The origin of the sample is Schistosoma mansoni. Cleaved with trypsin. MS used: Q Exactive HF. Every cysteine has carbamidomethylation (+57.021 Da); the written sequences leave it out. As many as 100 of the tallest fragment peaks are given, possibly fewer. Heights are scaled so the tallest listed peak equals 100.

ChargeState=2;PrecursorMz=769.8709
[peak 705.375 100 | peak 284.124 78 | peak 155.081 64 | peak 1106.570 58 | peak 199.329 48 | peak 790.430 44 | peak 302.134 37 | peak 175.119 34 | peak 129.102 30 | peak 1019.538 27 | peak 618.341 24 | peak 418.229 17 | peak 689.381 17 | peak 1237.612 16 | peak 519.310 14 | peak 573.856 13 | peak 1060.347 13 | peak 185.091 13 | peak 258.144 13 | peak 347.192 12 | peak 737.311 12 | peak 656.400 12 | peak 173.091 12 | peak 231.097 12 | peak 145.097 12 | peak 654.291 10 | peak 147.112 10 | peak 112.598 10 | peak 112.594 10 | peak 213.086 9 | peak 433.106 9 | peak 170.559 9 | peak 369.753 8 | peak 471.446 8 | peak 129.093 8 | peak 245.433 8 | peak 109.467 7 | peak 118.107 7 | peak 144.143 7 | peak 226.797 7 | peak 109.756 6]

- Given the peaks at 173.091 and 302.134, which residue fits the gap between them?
  Subtraction gives 129.043, which matches the residue mass of glutamate (E) (129.043).

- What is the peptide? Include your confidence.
  ATEMSTQTASLAAQ(deam)K
Posterior probability: 0.95

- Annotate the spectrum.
  147.112 -> y1 | 347.192 -> y3 | 418.229 -> y4 | 618.341 -> y6 | 689.381 -> y7 | 790.430 -> y8 | 1019.538 -> y10 | 1106.570 -> y11 | 1237.612 -> y12 | 173.091 -> b2 | 302.134 -> b3 | 129.102 -> y1-H2O | 258.144 -> y2-H2O | 155.081 -> b2-H2O | 284.124 -> b3-H2O | 145.097 -> a2 | 213.086 -> TE-H2O internal | 231.097 -> TE internal